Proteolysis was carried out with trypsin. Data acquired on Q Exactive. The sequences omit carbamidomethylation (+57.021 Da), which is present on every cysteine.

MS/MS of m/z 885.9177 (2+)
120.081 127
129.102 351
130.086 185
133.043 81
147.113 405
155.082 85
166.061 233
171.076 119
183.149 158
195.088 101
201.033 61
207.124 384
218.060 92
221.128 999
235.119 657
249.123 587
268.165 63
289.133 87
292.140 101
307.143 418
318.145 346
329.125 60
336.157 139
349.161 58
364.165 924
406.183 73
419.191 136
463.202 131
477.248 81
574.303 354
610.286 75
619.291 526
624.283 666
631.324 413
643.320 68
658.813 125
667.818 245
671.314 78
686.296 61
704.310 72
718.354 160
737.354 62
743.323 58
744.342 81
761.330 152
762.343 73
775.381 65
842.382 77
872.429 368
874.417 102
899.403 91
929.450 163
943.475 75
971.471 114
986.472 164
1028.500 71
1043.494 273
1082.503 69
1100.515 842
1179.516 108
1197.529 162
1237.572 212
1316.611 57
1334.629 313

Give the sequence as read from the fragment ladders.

Since the precursor at m/z 885.9177 has charge 2+, its neutral mass is 1769.821 Da.

y series, C-terminal residue first, counted from water plus a proton (19.018):
y1 147.113: +128.095 = K
y2 307.143: +160.030 = C(+57.02)
y3 364.165: +57.022 = G
y4 477.248: +113.083 = L/I
y5 574.303: +97.055 = P
y6 631.324: +57.021 = G
y7 718.354: +87.030 = S
y8 775.381: +57.027 = G
y9 872.429: +97.048 = P
y10 929.450: +57.021 = G
y11 986.472: +57.022 = G
y12 1043.494: +57.022 = G
y13 1100.515: +57.021 = G
y14 1237.572: +137.057 = H
y15 1334.629: +97.057 = P
The gap from the last y ion to the whole peptide (MH+) is 436.20, which corresponds to residues not identified by this step

In the b series, reading runs from the N-terminus and begins at a proton (1.007):
b2 249.123: +248.116 = maybe F + T; order not shown
b3 336.157: +87.034 = S
b(n) 671.314: +335.157 = residues not identified by this step
b(n) 842.382: +171.068 = maybe G + N; order not shown
b(n) 899.403: +57.021 = G
b(n) 1197.529: +298.126 = residues not identified by this step

b 336.157 plus y 1334.629 differs from the neutral mass plus two protons by 101.05 = T

The steps fix [gap 248.116]STPHGGGGPGSGPLGCK, where a mass stands for residues that they leave open. Leu and Ile weigh the same, so both are written L.

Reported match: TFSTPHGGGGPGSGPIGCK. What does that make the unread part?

Gap 248.116 -> TF (248.116)
Its calculated mass is 1769.816 Da, and the precursor gives 1769.821.

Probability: 0.99
Fragment ions:
m/z 120.081: immonium F
m/z 129.102: y1-H2O
m/z 130.086: y1-NH3
m/z 133.043: immonium C(cam)
m/z 147.113: y1
m/z 155.082: GP internal
m/z 195.088: HG internal
m/z 207.124: PH-CO internal
m/z 218.060: GC internal
m/z 221.128: a2
m/z 235.119: PH internal
m/z 249.123: b2
m/z 268.165: GPI internal
m/z 289.133: y2-H2O
m/z 292.140: PHG internal
m/z 307.143: y2
m/z 318.145: b3-H2O
m/z 336.157: b3
m/z 349.161: PHGG internal
m/z 364.165: y3
m/z 406.183: PHGGG internal
m/z 419.191: b4-H2O
m/z 463.202: PHGGGG internal
m/z 477.248: y4
m/z 574.303: y5
m/z 610.286: y14-H2O^2
m/z 619.291: y14^2
m/z 631.324: y6
m/z 643.320: a6
m/z 658.813: y15-H2O^2
m/z 667.818: y15^2
m/z 671.314: b6
m/z 718.354: y7
m/z 775.381: y8
m/z 842.382: b9
m/z 872.429: y9
m/z 899.403: b10
m/z 929.450: y10
m/z 986.472: y11
m/z 1043.494: y12
m/z 1082.503: y13-H2O
m/z 1100.515: y13
m/z 1179.516: b14-H2O
m/z 1197.529: b14
m/z 1237.572: y14
m/z 1316.611: y15-H2O
m/z 1334.629: y15